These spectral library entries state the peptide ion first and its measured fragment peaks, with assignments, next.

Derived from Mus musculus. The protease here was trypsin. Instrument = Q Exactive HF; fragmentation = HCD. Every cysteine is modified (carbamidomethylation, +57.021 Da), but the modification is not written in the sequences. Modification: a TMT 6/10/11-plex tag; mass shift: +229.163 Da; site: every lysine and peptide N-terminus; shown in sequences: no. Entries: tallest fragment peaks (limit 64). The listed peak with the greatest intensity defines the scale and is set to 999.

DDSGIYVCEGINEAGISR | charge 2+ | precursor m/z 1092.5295
121.029	93	?
121.444	168	?
121.500	104	?
138.055	769	?
144.066	75	?
168.066	284	?
175.119	270	y1
186.076	190	?
197.045	90	?
204.087	411	?
230.170	641	intact tag
248.181	162	?
276.167	162	?
288.203	104	?
290.087	235	?
343.255	124	?
345.198	308	b1
359.214	124	?
366.140	123	?
376.276	417	?
432.257	75	y4
433.298	134	?
458.281	82	?
460.224	598	b2
503.294	289	y5
505.319	76	?
547.257	123	b3
559.330	77	?
602.377	90	?
604.278	274	b4
651.371	128	?
688.373	122	?
689.368	248	a5
717.362	407	b5
746.376	91	y7
764.454	78	?
791.415	76	?
815.479	78	?
874.436	140	?
880.425	343	b6
916.485	290	y9
979.498	257	b7
980.518	253	?
989.462	191	?
1029.510	275	?
1045.526	87	y10
1049.560	209	?
1075.518	112	?
1083.523	143	precursor-H2O(2+)
1084.023	357	precursor-NH3(2+)
1094.508	999	?
1196.610	84	?
1205.550	331	y11
1268.567	127	b9
1304.630	163	y12
1311.635	80	?
1325.580	73	b10
1438.672	74	b11
1467.693	196	y13
1468.693	207	y13+i
1724.830	181	y16
1842.819	73	?
2026.922	169	?
2027.927	242	?
Probability correct: 99%

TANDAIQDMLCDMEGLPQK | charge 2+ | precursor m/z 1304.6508
110.072	29	?
121.029	33	?
138.055	642	?
144.066	57	?
167.034	39	?
168.066	263	?
173.150	30	?
175.119	45	?
176.160	30	?
179.034	31	?
186.076	158	?
197.045	42	?
204.087	375	?
230.114	32	?
230.171	343	intact tag
248.181	59	?
290.087	195	?
308.097	36	?
331.218	70	b1
345.197	50	?
366.140	124	?
376.276	446	y1
402.255	47	b2
462.163	31	?
463.307	38	?
489.361	56	?
516.299	62	b3
538.216	37	?
545.287	57	?
556.226	29	?
572.397	35	?
576.393	34	?
600.386	38	?
601.388	999	y3
606.370	29	?
631.325	416	b4
673.391	37	?
702.363	232	b5
714.472	52	y4
743.384	30	?
771.493	155	y5
787.451	42	a6
815.447	180	b6
900.537	43	y6
943.507	86	b7
1031.576	117	y7
1058.532	213	b8
1137.637	94	?
1146.604	39	y8
1188.602	110	?
1189.580	100	b9
1202.322	40	?
1202.655	60	?
1202.988	51	?
1241.628	46	?
1264.220	33	?
1273.624	53	?
1295.642	34	precursor-H2O(2+)
1296.141	70	precursor-NH3(2+)
1302.658	54	b10
1380.728	30	?
1550.760	46	y11
1577.715	61	b12
2007.909	46	b16
Probability correct: 99%

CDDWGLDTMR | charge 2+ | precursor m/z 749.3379
101.071	64	?
102.055	57	?
120.081	303	?
136.076	56	?
147.113	98	?
158.093	54	y1-NH3
175.119	247	y1
230.170	282	intact tag
233.129	84	?
240.134	48	?
245.077	55	?
257.160	80	?
258.145	149	?
261.124	82	?
275.172	46	?
276.135	47	?
289.133	56	y2-NH3
301.243	64	?
329.239	141	?
362.206	61	a1
376.276	128	?
384.176	102	?
390.203	96	b1
407.207	486	y3
422.240	61	?
457.297	394	?
489.234	74	?
505.229	323	b2
523.238	266	?
548.270	55	?
620.255	999	b3
651.403	48	?
692.340	56	y6
717.414	158	?
740.329	49	precursor-H2O(2+)
806.335	105	b4
823.351	74	?
830.497	82	?
831.500	116	?
861.393	47	y7-NH3
863.355	100	b5
878.419	978	y7
896.476	65	?
922.419	64	?
945.524	171	?
946.528	322	?
947.438	76	?
975.436	76	y8-H2O
976.436	93	b6
993.445	207	y8
1009.558	57	?
1040.515	48	?
1047.577	57	?
1074.568	140	?
1075.570	344	?
1091.466	212	b7
1108.470	47	y9
1150.531	44	?
1194.646	62	?
1222.640	110	?
1269.675	65	?
1339.526	51	?
1340.537	93	?
1343.548	94	?
Probability correct: 99%